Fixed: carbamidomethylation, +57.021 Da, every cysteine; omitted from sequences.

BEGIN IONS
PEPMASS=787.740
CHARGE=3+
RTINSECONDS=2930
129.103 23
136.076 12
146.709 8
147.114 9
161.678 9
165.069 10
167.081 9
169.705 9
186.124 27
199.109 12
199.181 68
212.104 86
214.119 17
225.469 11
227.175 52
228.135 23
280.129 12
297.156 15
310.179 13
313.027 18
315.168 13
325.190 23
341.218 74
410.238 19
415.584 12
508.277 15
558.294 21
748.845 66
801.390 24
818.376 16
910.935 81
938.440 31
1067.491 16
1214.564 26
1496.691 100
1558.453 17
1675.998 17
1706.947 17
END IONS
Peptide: ILNVTPNLPNAFEHGGEFTYK, probability 0.90
Bonds covered: 11 of 20
Neutral mass: 2360.198 Da
Order not fixed by the main ion series: V4-T5, P6-L8, P9-A11, G15-E17, F18-T19
Ions assigned:
y13+	1496.691
internal PN	212.104
y16++	910.935
b3+	341.218
a2+	199.181
y13++	748.845
b2+	227.175
y8+	938.440
internal NV-CO	186.124
y10+	1214.564
y7+	801.390
internal PNL	325.190
internal LN	228.135
y1-H2O+	129.103
y4+	558.294
internal NV	214.119
y9+	1067.491
internal NVT-H2O	297.156
y2+	310.179
internal NVT	315.168
imm. Y	136.076
internal TP	199.109
y1+	147.114

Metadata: Material from Homo sapiens was analysed. Fragmentation | HCD.